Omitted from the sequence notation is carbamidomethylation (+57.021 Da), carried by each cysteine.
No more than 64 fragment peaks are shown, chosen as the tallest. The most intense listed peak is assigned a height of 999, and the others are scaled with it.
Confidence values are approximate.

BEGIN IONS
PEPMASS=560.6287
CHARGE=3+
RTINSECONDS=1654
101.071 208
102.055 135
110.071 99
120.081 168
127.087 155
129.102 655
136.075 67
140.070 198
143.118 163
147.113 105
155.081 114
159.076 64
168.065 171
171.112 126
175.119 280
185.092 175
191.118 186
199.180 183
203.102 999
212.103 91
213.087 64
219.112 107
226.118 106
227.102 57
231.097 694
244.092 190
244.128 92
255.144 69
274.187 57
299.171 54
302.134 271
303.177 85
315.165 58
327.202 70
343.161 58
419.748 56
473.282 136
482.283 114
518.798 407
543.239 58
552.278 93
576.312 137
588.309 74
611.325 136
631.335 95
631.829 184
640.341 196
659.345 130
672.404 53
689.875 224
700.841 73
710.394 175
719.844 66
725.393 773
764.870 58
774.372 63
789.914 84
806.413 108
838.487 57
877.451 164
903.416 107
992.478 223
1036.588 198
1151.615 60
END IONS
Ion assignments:
- y1, 175.12
- y2, 274.19
- y4, 482.28
- y5, 611.33
- y6, 710.39
- y7, 838.49
- y7++, 419.75
- y9, 1036.59
- y9++, 518.80
- y10, 1151.62
- y10++, 576.31
- y11++, 640.34
- y12++, 689.88
- y13++, 725.39
- y14++, 789.91
- b2, 231.10
- b3, 302.13
- y11-H2O++, 631.34
- y11-NH3++, 631.83
- b2-H2O, 213.09
- a2, 203.10
- int AV-CO, 143.12
- int AV, 171.11
- int QD, 244.09
- int AVQ, 299.17
- int PTK, 327.20
- int VQD, 343.16
- imm Q, 101.07
- imm E, 102.06
- imm H, 110.07
Putative peptide: TEAVQDPTKVEAHVR
Match probability: 99%
Theoretical neutral mass: 1678.8638 Da | Precursor mass error: +0.3 ppm | Matched intensity: 60% | Source protein: U4/U6 small nuclear ribonucleoprotein Prp3 (PRPF3, O43395) | Species: Homo sapiens | Residues whose order the peaks leave open: P7-T8, A12-H13

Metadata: The biological material was derived from Homo sapiens. Sample conditions: method: strong cation exchange fractionation; extract: strong cation exchange peptide fraction; fraction: SCX fraction 4. Fragment ions were generated by HCD.